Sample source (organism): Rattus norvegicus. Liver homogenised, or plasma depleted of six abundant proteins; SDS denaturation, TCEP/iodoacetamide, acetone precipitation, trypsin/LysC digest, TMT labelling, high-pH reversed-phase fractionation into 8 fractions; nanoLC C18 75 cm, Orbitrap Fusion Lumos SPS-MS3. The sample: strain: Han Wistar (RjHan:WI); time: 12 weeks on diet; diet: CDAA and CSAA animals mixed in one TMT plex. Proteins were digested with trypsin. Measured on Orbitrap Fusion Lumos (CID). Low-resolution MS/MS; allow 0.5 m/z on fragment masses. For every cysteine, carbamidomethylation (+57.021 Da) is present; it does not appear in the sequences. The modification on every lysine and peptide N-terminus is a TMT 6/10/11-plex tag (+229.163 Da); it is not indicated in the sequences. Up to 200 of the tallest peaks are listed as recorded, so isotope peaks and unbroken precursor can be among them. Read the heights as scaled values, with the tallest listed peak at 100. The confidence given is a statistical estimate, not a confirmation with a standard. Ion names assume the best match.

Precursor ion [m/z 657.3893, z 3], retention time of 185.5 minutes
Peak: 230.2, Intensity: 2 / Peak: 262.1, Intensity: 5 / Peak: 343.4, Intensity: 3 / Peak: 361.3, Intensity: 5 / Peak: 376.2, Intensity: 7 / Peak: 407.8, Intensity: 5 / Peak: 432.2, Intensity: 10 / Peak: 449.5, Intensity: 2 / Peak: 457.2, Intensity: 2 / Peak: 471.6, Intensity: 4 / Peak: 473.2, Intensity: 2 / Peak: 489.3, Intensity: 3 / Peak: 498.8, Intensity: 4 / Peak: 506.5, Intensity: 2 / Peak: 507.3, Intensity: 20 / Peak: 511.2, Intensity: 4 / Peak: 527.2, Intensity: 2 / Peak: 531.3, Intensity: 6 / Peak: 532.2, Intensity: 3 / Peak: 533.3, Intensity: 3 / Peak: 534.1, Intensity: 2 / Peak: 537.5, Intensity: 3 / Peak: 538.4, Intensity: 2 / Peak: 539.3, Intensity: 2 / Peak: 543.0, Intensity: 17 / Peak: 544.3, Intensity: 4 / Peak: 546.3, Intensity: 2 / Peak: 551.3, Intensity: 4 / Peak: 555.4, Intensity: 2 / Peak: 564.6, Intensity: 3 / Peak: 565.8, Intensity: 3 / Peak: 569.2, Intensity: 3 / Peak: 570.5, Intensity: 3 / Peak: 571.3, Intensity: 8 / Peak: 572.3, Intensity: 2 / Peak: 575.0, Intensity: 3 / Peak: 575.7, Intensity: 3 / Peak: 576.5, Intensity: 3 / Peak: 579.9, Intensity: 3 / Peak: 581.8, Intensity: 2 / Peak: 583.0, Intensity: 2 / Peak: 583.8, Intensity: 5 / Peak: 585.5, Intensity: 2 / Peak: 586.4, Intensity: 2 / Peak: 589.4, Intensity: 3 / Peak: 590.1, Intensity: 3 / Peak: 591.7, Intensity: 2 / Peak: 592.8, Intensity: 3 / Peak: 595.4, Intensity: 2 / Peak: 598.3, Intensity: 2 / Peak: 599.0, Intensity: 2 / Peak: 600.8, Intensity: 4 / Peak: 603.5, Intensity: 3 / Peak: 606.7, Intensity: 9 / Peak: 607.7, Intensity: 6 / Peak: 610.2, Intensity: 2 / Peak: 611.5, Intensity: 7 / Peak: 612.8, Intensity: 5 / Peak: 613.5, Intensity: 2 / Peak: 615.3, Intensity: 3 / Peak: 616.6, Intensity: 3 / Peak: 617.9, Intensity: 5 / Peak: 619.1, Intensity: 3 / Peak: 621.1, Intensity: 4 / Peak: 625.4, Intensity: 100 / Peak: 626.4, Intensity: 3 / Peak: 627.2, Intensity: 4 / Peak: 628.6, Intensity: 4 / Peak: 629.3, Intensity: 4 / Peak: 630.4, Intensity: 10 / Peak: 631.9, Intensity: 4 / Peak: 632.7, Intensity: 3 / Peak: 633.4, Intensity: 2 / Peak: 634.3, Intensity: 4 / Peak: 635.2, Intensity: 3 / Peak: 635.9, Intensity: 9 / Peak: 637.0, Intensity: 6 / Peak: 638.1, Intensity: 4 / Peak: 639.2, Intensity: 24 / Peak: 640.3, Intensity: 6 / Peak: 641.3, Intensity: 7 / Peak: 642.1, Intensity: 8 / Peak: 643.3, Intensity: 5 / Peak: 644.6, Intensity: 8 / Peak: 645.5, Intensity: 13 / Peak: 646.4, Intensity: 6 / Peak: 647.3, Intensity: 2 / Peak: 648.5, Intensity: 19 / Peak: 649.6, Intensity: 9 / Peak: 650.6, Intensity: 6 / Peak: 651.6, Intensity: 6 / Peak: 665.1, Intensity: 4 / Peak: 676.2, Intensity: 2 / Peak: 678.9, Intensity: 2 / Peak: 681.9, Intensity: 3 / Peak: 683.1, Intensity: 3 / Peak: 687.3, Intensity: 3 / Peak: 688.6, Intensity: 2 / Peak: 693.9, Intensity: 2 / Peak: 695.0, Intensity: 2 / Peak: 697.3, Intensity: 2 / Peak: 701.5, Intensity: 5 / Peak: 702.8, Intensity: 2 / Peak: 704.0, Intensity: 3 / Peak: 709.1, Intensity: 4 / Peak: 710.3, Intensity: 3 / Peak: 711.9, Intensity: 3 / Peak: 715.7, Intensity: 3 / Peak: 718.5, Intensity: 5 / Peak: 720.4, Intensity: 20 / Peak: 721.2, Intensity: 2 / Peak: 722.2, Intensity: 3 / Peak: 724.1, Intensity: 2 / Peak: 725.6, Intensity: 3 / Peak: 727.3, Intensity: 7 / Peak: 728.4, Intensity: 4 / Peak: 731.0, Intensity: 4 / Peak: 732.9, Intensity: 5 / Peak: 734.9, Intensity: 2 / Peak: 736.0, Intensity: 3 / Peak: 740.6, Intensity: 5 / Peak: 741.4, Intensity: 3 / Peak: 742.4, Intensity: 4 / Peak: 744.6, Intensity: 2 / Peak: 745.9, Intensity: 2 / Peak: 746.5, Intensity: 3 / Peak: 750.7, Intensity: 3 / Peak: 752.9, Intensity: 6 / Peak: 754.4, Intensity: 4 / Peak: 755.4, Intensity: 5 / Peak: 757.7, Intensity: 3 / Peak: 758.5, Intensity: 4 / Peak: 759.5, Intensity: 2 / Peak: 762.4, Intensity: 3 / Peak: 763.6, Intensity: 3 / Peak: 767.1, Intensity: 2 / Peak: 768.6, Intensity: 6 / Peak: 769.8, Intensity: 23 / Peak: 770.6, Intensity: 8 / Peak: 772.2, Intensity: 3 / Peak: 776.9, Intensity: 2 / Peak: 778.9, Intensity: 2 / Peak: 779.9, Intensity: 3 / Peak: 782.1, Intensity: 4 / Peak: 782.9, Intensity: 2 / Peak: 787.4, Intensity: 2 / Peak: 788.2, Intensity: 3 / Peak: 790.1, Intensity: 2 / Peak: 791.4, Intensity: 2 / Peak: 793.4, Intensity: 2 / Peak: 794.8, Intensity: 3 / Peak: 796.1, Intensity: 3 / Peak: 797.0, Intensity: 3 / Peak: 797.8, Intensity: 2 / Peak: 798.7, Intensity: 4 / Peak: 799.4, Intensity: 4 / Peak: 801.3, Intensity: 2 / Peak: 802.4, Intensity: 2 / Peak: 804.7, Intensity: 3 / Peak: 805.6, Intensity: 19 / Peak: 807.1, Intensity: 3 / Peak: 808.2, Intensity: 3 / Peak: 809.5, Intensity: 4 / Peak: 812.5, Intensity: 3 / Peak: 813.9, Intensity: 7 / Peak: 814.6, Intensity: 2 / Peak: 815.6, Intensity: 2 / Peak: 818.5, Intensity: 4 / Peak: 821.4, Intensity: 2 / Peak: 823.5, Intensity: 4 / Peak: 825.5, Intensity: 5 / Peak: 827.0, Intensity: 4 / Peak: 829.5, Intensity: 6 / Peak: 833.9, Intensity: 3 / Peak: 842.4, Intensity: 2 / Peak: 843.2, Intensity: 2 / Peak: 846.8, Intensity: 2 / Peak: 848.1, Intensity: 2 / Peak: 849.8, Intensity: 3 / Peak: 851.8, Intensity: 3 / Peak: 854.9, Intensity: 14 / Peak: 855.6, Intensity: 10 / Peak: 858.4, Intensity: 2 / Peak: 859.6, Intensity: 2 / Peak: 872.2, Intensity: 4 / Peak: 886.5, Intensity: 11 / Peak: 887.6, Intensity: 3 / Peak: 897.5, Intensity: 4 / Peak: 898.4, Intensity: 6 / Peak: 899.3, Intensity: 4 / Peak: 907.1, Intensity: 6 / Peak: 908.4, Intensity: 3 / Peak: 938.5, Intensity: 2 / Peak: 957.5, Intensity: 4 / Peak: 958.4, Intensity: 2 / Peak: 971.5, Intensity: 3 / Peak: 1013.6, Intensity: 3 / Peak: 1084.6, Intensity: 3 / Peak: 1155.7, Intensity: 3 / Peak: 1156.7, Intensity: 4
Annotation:
m/z 262.1: y2+
m/z 432.2: y4+
m/z 531.3: y5+
m/z 829.5: y8+
m/z 886.5: y9+
m/z 957.5: y10+
m/z 701.5: b5+
m/z 1013.6: b8+
m/z 507.3: b8++
m/z 1084.6: b9+
m/z 543.0: b9++
m/z 606.7: b11++
m/z 720.4: b13++
m/z 769.8: b14++
m/z 805.6: b15++
m/z 854.9: b16++
m/z 630.4: y6+ or b4+
m/z 532.2: y5+ iso1
m/z 887.6: y9+ iso1
m/z 958.4: y10+ iso1
Peptide: STVLALQAAGAQVVAVSR, 0.90
PTMs: only the fixed ones | Formula: C83[13C]4H153N24[15N]O26 | Calculated mass: 1969.1523 Da | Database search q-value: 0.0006 | From protein: L-xylulose reductase (Dcxr, Q920P0) | Position in protein: 22-39 | Species: Rattus norvegicus | Stretches of unproven order: S1-A5, L6-A8, Q12-V13, S17-R18